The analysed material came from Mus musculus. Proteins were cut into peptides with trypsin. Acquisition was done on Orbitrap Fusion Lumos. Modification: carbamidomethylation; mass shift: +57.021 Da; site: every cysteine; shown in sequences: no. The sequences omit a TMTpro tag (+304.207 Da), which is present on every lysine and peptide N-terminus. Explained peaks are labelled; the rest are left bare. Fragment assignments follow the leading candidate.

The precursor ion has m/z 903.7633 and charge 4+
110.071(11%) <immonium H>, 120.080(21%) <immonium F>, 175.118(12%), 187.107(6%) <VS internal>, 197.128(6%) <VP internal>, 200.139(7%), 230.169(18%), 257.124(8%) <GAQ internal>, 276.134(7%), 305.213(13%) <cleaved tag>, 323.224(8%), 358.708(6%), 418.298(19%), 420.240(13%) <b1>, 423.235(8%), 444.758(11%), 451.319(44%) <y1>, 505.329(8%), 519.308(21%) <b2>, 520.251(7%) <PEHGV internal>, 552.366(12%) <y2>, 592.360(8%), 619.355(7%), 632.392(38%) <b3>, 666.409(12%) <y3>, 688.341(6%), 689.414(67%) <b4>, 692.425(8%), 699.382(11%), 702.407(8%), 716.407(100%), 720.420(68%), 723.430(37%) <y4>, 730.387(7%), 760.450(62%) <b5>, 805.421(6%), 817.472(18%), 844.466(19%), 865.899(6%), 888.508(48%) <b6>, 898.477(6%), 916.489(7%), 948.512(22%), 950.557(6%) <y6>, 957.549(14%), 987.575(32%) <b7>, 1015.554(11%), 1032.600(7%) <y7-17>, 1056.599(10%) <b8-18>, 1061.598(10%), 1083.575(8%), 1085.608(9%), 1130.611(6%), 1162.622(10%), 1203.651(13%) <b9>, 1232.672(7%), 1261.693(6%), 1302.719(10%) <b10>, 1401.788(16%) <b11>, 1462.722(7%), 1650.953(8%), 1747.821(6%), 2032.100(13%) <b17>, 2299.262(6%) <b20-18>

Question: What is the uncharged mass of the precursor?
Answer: Take the m/z, subtract 1.00728, multiply what remains by 4, and you get 3611.024 Da.

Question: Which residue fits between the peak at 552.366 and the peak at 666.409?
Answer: The gap amounts to 114.043; the matching residue is asparagine (N) at residue mass 114.043.

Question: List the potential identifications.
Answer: DVLGAQVSEVVPLPEHGVSVVFVNLGNTK
Match probability: 99%

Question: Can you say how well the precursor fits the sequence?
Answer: That is an error of +0.6 ppm, since the calculated m/z is 903.7628.

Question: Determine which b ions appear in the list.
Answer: b1, b2, b3, b4, b5, b6, b7, b9, b10, b11 and b17.

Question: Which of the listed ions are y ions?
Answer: y1, y2, y3, y4 and y6.

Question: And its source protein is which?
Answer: Methylmalonyl-CoA epimerase, mitochondrial (Mcee, Q9D1I5), residues 69 to 97.